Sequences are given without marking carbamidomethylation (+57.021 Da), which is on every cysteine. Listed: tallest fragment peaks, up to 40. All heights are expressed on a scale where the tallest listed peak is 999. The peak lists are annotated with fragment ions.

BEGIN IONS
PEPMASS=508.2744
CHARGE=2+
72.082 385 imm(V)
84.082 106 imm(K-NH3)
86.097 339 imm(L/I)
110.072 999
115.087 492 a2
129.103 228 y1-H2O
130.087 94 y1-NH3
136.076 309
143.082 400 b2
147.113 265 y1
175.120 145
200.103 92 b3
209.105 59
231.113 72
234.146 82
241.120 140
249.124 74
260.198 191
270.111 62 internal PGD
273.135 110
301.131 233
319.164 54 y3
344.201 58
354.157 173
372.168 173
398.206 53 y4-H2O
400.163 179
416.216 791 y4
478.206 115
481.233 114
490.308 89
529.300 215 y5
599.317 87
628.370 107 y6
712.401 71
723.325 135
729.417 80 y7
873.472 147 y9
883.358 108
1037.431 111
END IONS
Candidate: AAGSTVLPGDK, firm, 99%
Mods: none | Molecular formula: C43H74N12O16 | Calculated mass: 1014.5346 Da | Precursor error: -0.3 ppm | Bonds covered: 8 of 10 | Order taken from the database: G9-D10

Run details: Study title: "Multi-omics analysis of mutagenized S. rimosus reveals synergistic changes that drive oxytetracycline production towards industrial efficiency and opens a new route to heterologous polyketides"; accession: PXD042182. Source organism: Streptomyces rimosus subsp. rimosus. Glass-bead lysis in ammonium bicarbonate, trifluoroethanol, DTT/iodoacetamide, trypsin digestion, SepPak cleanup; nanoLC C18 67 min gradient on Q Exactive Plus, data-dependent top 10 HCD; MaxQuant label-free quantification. Sample conditions: material: cells. Digestion enzyme: trypsin. Fragment peaks have been charge-reduced to 1+ wherever their charge could be determined.